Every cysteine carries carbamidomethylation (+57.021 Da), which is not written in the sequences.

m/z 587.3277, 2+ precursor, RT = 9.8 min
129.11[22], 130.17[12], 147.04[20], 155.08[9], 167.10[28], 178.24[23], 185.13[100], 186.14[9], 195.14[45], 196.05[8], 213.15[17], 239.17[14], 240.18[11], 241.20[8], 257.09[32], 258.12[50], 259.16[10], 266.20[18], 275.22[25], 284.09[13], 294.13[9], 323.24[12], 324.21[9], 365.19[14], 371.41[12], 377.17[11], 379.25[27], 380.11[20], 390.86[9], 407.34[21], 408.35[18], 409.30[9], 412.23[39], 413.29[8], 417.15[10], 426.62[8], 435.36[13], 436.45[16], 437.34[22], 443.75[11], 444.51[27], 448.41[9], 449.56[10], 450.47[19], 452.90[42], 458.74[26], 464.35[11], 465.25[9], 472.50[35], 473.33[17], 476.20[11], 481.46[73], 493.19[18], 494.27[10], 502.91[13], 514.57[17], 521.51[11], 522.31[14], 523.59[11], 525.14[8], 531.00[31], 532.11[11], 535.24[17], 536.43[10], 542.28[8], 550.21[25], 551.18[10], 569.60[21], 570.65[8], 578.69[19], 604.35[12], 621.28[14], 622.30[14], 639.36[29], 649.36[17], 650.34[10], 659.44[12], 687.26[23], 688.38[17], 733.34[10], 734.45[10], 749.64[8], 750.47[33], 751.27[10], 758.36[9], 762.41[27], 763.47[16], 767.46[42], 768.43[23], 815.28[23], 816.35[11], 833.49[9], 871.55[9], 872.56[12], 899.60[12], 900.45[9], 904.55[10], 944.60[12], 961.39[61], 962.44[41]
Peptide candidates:
1. LVGHQNLHQK	near certain
Elemental formula: C51H84N18O14; Calculated mass: 1172.6414 Da; Bond coverage: 9 of 9; From protein: Kinesin-like protein KIF15 (KIF15, Q9NS87); Position in protein: 1343-1352; Observed mass: 1172.641 Da
Fragment annotation: y1 at 147.04, y2 at 275.22, y3 at 412.23, y5 at 639.36, y6 at 767.46, y7 at 904.55, y7 2+ at 452.90, y8 at 961.39, y8 2+ at 481.46, y9 2+ at 531.00, b2 at 213.15, b4 at 407.34, b5 at 535.24, b6 at 649.36, b7 at 762.41, y1-H2O at 129.11, y2-H2O at 257.09, y2-NH3 at 258.12, b2-H2O at 195.14, a2 at 185.13, a4 at 379.25, y3 M+1 at 413.29, b7 M+1 at 763.47, y6 M+1 at 768.43, y8 M+1 at 962.44

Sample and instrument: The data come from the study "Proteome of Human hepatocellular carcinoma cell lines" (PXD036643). Species: Homo sapiens. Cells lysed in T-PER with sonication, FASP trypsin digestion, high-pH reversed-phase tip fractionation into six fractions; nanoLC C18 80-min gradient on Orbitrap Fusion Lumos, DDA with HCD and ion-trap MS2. Sample conditions: run type: fraction series; strain: HCCLM3; material: cultured cells; health: hepatocellular carcinoma; medium: DMEM with 10% fetal bovine serum; extract: whole-cell lysate tryptic peptides, high-pH reversed-phase fractionated; fraction: 4. Proteins were proteolysed with trypsin. Fragmentation used: HCD. Fragment masses are of low resolution, good to about 0.5 m/z.